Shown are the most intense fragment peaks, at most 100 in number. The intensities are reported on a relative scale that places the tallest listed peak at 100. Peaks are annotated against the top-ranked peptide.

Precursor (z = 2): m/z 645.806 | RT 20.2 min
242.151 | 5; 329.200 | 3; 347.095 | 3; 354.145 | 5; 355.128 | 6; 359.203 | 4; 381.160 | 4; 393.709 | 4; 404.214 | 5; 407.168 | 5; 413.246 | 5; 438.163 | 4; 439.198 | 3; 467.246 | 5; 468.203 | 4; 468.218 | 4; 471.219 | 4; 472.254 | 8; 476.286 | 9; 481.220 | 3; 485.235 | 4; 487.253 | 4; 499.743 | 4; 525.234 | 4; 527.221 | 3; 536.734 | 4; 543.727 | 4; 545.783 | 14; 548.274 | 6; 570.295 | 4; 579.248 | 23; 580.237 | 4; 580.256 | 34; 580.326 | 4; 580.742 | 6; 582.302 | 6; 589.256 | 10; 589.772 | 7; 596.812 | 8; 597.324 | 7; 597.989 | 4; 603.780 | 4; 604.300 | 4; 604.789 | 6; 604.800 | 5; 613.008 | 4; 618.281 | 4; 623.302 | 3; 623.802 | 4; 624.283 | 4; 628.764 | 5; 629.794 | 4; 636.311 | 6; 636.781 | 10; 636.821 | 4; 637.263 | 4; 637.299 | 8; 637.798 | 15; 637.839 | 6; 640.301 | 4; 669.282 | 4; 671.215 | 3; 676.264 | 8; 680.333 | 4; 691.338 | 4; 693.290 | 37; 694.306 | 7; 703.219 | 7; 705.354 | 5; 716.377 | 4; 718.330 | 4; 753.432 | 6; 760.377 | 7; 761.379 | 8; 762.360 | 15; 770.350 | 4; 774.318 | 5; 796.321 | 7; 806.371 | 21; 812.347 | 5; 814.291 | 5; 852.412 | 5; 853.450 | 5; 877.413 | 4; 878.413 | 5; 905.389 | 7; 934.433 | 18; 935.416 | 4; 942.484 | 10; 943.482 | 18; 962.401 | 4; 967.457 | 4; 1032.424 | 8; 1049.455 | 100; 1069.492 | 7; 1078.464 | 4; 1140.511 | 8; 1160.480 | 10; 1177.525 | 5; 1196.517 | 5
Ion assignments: 579.25 [y4]; 693.29 [y5]; 806.37 [y6]; 877.41 [y7]; 934.43 [y8]; 1049.46 [y9]; 525.23 [y9^2+]; 1177.53 [y10]; 589.26 [y10^2+]; 242.15 [b2]; 485.24 [b5]; 676.26 [y5-NH3]; 1032.42 [y9-NH3]; 1160.48 [y10-NH3]; 580.26 [y10-H2O^2+]; 580.74 [y10-NH3^2+]; 637.30 [prec-NH3^2+]
Proposed peptides:
1. IQN[+0.9840]GALNC[+71.0371]EEK (confident, 98%)
Mods: deamidation on N3 and propionamide on C8
Calculated mass: 1289.5922 Da
Matched intensity: 40%
Bond coverage: 7 of 10
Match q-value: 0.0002
Protein's organism: Homo sapiens
Residues the ladder does not order: C8-K11

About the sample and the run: The sample material stems from Homo sapiens. Recorded for this sample: material: cerebral cortex; clinical group: Alzheimer disease; extract: sarkosyl-insoluble fraction. Digestion was done with trypsin. These spectra were measured on timsTOF Pro.